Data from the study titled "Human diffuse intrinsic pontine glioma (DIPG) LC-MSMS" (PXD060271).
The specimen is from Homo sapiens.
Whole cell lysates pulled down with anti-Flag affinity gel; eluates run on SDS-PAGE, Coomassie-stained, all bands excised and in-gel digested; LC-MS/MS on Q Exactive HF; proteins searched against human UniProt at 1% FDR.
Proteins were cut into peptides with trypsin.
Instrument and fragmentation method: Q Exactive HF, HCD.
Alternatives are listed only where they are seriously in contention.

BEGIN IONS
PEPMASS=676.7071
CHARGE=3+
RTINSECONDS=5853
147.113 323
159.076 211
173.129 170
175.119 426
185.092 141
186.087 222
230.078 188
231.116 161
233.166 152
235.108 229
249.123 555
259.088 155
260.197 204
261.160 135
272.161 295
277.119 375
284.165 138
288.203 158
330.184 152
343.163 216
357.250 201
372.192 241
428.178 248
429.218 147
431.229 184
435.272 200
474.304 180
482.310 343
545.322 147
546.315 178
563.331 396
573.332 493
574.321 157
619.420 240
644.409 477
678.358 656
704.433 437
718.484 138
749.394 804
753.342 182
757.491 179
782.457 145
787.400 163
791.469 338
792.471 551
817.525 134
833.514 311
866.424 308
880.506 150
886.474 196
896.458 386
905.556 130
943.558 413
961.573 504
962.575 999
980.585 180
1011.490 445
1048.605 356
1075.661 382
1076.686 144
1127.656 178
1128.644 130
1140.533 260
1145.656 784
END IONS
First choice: SAIFSITYPSQDVFLVIK
Conf.: 99%
Mods: none
Molecular formula: C97H150N20O27
Precursor error: +0.8 ppm
Explained intensity: 27%
Cleavages seen: 10 of 17
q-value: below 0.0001
Annotated peaks: {"y(1)": 147.11, "y(2)": 260.20, "y(5)": 619.42, "y(6)": 718.48, "y(7)": 833.51, "y(8)": 961.57, "y(9)": 1048.61, "y(10)": 1145.66, "y(10) 2+": 573.33, "b(2)": 159.08, "b(3)": 272.16, "y(8)-H2O": 943.56, "y(10)-H2O": 1127.66, "int QDV": 343.16, "int PSQD": 428.18}